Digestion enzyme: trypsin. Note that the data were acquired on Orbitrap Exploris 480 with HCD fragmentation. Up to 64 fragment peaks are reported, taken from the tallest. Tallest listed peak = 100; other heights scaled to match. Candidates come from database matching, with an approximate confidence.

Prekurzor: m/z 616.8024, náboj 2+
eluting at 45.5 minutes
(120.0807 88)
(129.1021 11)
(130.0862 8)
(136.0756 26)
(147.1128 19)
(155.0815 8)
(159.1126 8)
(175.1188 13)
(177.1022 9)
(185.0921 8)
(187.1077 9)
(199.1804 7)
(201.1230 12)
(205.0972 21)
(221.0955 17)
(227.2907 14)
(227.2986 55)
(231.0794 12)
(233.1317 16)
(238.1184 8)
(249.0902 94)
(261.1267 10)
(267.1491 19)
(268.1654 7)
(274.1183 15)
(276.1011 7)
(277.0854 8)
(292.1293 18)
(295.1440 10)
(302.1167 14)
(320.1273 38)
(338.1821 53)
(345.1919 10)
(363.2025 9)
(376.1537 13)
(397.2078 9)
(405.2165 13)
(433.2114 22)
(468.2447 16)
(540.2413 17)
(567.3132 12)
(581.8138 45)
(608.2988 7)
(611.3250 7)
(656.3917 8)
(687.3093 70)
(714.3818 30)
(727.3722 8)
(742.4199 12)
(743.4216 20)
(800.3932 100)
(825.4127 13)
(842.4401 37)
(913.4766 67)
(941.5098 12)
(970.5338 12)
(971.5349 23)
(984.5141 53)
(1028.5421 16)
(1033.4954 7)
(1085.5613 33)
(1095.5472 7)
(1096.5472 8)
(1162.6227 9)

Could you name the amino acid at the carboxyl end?
R (arginine).

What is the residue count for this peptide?
It contains 10 residues.

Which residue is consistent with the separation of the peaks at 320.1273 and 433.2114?
Observed difference: 113.0841. Matching residue: leucine or isoleucine (L/I). Residue mass: 113.0841.

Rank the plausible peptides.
{"M[Oxidation]TAIIFSDYR": 0.99}

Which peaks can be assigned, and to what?
800.3932 = y6; 249.0902 = b2; 120.0807 = imm F; 687.3093 = y5; 913.4766 = y7; 338.1821 = y2; 984.5141 = y8; 320.1273 = b3; 1085.5613 = y9; 136.0756 = imm Y; 433.2114 = b4; 292.1293 = a3; 540.2413 = y4; 221.0955 = a2; 302.1167 = b3-H2O; 175.1188 = y1; 405.2165 = a4; 231.0794 = b2-H2O; 185.0921 = b2-CH4SO

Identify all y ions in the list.
y1, y2, y4, y5, y6, y7, y8 and y9.

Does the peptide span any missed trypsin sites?
Count: 0.

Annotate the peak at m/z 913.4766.
m/z 913.4766 is due to y7, that is, the last 7 residues (IIFSDYR), charge 1+.

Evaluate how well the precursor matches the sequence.
Compared with the calculated m/z (616.8026), the error amounts to -0.4 ppm.